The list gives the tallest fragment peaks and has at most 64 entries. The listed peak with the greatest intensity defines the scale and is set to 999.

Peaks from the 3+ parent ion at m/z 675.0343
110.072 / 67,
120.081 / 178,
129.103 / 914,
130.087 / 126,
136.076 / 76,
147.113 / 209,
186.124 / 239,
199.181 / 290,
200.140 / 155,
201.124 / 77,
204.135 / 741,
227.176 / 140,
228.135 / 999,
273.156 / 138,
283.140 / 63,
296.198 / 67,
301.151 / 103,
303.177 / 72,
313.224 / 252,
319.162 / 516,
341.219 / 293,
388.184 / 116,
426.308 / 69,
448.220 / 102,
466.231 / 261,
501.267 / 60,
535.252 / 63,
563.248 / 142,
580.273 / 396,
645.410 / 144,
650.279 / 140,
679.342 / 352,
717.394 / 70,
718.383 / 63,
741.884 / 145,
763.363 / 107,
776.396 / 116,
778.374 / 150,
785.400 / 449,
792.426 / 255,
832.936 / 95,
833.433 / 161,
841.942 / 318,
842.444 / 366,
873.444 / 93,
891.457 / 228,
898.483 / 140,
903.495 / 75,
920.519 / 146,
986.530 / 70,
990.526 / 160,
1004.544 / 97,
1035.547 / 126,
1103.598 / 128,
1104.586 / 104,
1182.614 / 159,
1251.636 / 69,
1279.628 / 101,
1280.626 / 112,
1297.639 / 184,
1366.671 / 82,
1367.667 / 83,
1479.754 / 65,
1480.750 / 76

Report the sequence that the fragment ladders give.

A neutral mass of 2022.081 Da follows from the precursor at m/z 675.0343 with charge 3+.

In the y series, reading runs from the C-terminus and begins at water plus a proton (19.018):
y1 147.113: +128.095 = K
y2 204.135: +57.022 = G
y3 319.162: +115.027 = a gap consistent with D
y4 466.231: +147.069 = F
y5 580.273: +114.042 = N
y6 679.342: +99.069 = V
y7 792.426: +113.084 = L/I
y8 920.519: +128.093 = K
y9 1035.547: +115.028 = D
y10 1182.614: +147.067 = F
y11 1297.639: +115.025 = D
What is left from the last y ion to MH+: 725.45 = an open gap

b series from the N-terminal end, starting value H+ (1.007):
b(n) 228.135: +227.128 = possibly A + R, or L/I + N, or Q + V (order not shown)
b(n) 341.219: +113.084 = L/I

Across the two ladders, b 341.219 to the complement of y 1297.639: 385.24 = an open gap

Together the steps give [227.128 Da]L[385.24 Da]DFDKLVNF[115.027 Da]GK, with each open stretch written as its mass. L = Leu or Ile.

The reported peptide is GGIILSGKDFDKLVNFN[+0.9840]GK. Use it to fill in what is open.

- GGI: calculated 227.127, observed 227.128
- LSGK: calculated 385.233, observed 385.24
- N[+0.9840]: calculated 115.027, observed 115.027
The whole peptide comes to 2022.079 Da, against 2022.081 measured.

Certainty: almost certain, 99%
Peaks accounted for:
- 120.081: imm F
- 129.103: y1-H2O
- 130.087: y1-NH3
- 147.113: y1
- 186.124: y2-H2O
- 199.181: internal II-CO
- 200.140: a3
- 201.124: internal LS
- 204.135: y2
- 227.176: internal II
- 228.135: b3
- 273.156: internal SGK
- 301.151: y3-H2O
- 313.224: a4
- 319.162: y3
- 341.219: b4
- 388.184: internal SGKD
- 448.220: y4-H2O
- 466.231: y4
- 563.248: y5-NH3
- 580.273: y5
- 679.342: y6
- 741.884: y13++
- 776.396: y14-H2O++
- 785.400: y14++
- 792.426: y7
- 832.936: y15-H2O++
- 833.433: y15-NH3++
- 841.942: y15++
- 842.444: y15++ M+1
- 898.483: y16++
- 903.495: y8-NH3
- 920.519: y8
- 1035.547: y9
- 1182.614: y10
- 1279.628: y11-H2O
- 1280.626: y11-NH3
- 1297.639: y11